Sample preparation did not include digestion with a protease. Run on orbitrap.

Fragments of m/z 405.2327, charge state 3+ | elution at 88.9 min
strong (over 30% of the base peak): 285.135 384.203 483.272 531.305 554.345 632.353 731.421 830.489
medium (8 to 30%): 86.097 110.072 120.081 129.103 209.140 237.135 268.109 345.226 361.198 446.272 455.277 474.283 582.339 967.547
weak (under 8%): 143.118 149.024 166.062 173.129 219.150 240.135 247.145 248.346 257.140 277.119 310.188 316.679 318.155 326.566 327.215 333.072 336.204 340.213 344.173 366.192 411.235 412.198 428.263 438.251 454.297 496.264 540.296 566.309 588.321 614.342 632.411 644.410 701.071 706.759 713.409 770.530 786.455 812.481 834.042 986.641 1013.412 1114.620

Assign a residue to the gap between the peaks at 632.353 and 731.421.
The match is valine (V): gap 99.068, residue mass 99.068.

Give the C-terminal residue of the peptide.
W (tryptophan).

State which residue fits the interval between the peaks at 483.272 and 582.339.
A gap of 99.067 fits valine (V), residue mass 99.068.

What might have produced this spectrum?
VFHVVTGLRW 99%

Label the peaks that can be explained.
y2 (361.198), y3 (474.283), y4 (531.305), y5 (632.353), y5 2+ (316.679), y6 (731.421), y7 (830.489), y8 (967.547), y9 (1114.620), b2 (247.145), b3 (384.203), b4 (483.272), b5 (582.339), y2-NH3 (344.173), y5-H2O (614.342), y6-H2O (713.409), y7-H2O (812.481), b3-H2O (366.192), a2 (219.150), a4 (455.277), a5 (554.345), internal HV-CO (209.140), internal HV (237.135), internal FH-CO (257.140), internal FH (285.135), internal GLR (327.215), internal HVV (336.204), internal TGLR (428.263), immonium L/I (86.097), immonium H (110.072), immonium F (120.081)

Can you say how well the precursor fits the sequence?
A theoretical m/z of 405.2329 puts the error at -0.4 ppm.

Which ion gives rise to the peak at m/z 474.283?
mz=474.283; ion=y3; description=the last 3 residues (LRW), charge 1+